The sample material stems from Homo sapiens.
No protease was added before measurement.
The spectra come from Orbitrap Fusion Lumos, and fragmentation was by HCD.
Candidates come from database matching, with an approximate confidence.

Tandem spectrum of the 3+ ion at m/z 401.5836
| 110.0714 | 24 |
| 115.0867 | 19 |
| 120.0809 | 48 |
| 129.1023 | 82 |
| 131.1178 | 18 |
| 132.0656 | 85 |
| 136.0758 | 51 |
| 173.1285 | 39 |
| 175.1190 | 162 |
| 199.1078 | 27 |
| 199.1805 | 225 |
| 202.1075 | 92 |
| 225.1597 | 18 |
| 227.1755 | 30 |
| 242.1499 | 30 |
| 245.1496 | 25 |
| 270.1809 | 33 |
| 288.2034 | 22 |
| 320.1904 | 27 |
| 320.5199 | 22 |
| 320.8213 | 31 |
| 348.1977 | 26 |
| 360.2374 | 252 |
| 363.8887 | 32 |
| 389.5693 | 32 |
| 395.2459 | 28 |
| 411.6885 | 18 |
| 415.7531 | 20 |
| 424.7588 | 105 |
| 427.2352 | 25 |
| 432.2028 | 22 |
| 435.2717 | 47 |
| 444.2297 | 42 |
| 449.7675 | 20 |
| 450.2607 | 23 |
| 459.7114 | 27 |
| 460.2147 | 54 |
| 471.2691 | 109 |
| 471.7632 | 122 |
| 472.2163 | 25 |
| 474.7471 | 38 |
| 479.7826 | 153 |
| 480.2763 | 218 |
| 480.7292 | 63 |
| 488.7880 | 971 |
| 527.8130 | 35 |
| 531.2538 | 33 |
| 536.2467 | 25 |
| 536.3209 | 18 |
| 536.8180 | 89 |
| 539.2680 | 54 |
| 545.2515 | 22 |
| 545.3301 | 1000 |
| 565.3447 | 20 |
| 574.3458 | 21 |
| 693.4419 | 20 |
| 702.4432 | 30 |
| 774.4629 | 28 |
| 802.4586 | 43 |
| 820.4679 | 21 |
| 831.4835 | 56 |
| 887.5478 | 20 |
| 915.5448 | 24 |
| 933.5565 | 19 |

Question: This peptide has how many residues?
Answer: Length: 9 residues.

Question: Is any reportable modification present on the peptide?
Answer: None to report.

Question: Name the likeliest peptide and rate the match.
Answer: LLQEKRFLR (confidence 99%)

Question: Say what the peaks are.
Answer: 545.3301 y8(2+); 488.7880 y7(2+); 360.2374 y5(2+); 199.1805 a2; 480.2763 y7-17(2+); 175.1190 y1; 479.7826 y7-18(2+); 424.7588 y6(2+); 536.8180 y8-17(2+); 831.4835 y6-17; 120.0809 imm F; 435.2717 y3; 363.8887 y8(3+); 242.1499 int LQ; 702.4432 y5-17; 227.1755 b2; 915.5448 b7; 288.2034 y2; 574.3458 y4-17; 887.5478 a7; 415.7531 y6-18(2+); 536.3209 y8-18(2+)